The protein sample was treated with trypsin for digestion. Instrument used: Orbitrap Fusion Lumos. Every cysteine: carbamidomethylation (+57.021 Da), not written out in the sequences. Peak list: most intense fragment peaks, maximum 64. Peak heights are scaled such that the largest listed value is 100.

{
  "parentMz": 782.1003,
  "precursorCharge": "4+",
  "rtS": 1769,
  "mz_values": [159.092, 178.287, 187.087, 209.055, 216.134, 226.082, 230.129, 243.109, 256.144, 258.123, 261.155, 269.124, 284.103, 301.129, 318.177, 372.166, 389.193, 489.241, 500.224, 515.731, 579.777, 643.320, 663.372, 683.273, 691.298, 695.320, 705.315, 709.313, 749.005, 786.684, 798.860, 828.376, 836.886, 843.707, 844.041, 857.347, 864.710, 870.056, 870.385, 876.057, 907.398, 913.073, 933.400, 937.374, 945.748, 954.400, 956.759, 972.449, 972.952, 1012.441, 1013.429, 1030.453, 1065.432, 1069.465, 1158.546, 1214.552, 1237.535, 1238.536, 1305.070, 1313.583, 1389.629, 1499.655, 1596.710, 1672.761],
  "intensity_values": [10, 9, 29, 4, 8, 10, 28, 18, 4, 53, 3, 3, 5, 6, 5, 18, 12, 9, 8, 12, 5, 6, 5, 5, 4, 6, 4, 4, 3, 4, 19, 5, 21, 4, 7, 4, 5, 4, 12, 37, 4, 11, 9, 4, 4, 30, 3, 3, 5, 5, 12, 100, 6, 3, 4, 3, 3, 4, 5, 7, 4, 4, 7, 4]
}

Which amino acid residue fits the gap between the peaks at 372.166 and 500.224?
Subtraction gives 128.058, which matches the residue mass of glutamine (Q) (128.059).

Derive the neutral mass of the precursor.
Using (m/z − 1.00728) × 4, the mass is 3124.372 Da.

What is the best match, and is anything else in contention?
* AWNQPGNNGQDRDPWGSSKPGGNSEGNGNK - 0.99

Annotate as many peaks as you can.
m/z 159.092: immonium W
m/z 216.134: internal SK
m/z 230.129: a2
m/z 243.109: internal NQ
m/z 258.123: b2
m/z 261.155: y2
m/z 269.124: internal PGN
m/z 301.129: y6-NH3++
m/z 318.177: y3
m/z 372.166: b3
m/z 489.241: y5
m/z 500.224: b4
m/z 515.731: y11++
m/z 579.777: y12++
m/z 643.320: internal PWGSSK
m/z 695.320: y15++
m/z 705.315: y7
m/z 786.684: y23+++
m/z 828.376: y17-NH3++
m/z 836.886: y17++
m/z 843.707: y25+++
m/z 844.041: y25+++ isotope
m/z 876.057: y26+++
m/z 933.400: y10
m/z 956.759: y28+++
m/z 972.449: y19++
m/z 972.952: y19++ isotope
m/z 1012.441: y11-H2O
m/z 1013.429: y11-NH3
m/z 1030.453: y11
m/z 1158.546: y12
m/z 1305.070: y26-NH3++
m/z 1313.583: y26++
m/z 1389.629: y15
m/z 1672.761: y17

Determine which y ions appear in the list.
y2, y3, y5, y7, y10, y11, y12, y15, y17, y19, y23, y25, y26 and y28.

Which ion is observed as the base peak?
m/z 1030.453: y11, the last 11 residues (PGGNSEGNGNK), charge 1+.